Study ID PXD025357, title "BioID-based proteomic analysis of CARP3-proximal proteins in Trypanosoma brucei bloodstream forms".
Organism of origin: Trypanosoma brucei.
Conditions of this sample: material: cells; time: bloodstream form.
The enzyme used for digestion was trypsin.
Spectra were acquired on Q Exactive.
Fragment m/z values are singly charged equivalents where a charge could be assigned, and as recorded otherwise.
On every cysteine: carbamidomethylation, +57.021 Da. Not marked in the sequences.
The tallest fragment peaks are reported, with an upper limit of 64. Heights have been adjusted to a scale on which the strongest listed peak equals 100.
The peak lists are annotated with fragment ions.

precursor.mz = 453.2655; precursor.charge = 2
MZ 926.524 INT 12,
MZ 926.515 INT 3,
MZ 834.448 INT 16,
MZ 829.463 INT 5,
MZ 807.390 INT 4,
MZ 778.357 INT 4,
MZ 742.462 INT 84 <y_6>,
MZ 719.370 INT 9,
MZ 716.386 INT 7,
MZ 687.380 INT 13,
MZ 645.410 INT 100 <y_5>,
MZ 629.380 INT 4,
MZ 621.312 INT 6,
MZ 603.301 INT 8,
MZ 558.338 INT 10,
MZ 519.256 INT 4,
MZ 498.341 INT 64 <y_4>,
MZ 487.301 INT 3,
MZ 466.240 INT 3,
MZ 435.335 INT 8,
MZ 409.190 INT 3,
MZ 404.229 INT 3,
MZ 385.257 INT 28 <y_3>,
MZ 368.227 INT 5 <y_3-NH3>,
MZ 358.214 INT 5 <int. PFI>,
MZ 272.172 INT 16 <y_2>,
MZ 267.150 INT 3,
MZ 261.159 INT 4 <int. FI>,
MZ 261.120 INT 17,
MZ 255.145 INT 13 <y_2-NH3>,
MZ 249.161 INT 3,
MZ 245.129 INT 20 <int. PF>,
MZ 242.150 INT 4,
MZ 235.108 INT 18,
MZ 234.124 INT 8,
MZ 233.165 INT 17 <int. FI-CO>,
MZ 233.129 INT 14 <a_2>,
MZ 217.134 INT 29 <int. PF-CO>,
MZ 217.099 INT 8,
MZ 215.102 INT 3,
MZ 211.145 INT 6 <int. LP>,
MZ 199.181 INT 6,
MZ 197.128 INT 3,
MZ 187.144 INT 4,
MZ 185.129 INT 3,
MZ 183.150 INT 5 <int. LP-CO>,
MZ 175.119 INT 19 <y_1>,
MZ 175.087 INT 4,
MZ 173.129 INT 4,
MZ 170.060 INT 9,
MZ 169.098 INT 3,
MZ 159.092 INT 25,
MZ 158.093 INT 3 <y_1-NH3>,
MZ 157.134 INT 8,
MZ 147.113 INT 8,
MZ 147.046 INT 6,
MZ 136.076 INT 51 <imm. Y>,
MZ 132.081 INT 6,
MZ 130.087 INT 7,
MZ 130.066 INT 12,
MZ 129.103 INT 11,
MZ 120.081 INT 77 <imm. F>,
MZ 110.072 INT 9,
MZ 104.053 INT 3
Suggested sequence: YPFILPR (99%)
Mods: none | Theoretical neutral mass: 904.5171 Da | Precursor error: -0.7 ppm | Cleavages seen: 6 of 6 | From protein: PUA domain-containing protein (Tb11.02.4950, Q384W1) | Protein positions: 102-108 | Order not fixed by the main ion series: none